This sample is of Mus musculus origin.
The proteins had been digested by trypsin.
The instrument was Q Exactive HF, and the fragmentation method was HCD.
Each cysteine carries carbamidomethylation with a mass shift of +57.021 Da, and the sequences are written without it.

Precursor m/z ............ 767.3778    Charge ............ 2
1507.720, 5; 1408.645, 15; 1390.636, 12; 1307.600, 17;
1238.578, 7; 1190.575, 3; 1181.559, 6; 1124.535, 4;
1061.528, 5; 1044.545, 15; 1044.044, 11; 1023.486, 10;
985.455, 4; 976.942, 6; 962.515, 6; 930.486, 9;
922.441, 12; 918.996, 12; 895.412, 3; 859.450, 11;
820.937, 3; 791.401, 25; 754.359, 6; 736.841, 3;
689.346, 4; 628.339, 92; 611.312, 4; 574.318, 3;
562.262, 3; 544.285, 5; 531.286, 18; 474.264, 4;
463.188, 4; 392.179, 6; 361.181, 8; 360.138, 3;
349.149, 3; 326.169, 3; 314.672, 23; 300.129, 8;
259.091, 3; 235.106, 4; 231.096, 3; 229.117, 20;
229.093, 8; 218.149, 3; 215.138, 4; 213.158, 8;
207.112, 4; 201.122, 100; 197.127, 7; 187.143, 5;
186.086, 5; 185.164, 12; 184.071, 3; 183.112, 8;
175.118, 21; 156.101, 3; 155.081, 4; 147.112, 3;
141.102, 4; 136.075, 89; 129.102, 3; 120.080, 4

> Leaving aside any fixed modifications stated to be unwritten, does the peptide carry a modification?
No.

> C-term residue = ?
It is lysine (K).

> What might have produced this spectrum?
1) LTEEMAGLDENIAK | very strong

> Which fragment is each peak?
y1-H2O at 129.102, y1 at 147.112, a2 at 187.143, b2-H2O at 197.127, y2-NH3 at 201.122, b2 at 215.138, y2 at 218.149, b3-H2O at 326.169, internal-TEE at 360.138, y5 at 574.318, y6 at 689.346, y8 at 859.450, y9 at 930.486, y10 at 1061.528, y11 at 1190.575

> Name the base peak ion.
Assignment for m/z 201.122: y2-NH3, i.e. the last 2 residues (AK), charge 1+ after loss of ammonia.

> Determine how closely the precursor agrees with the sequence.
+1.2 ppm, based on a calculated m/z of 767.3769.